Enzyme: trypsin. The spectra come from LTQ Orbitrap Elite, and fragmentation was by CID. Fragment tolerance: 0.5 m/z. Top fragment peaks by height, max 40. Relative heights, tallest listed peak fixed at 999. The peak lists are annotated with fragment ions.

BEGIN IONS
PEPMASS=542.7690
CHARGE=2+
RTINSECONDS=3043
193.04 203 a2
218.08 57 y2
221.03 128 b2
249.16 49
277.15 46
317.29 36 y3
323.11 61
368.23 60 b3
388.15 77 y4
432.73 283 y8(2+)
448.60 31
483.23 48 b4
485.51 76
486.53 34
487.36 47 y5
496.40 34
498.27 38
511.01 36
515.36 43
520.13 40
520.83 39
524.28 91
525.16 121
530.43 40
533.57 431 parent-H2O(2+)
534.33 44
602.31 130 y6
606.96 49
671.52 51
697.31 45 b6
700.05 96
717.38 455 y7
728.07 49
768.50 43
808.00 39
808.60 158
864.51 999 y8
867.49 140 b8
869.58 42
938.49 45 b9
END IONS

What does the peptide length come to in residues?
The peptide is 10 residues long.

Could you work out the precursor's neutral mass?
1083.523 Da, where the mass equals 2 times (m/z − 1.00728).

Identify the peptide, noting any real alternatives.
#1 GYFDDVAVAK, very strong, 99%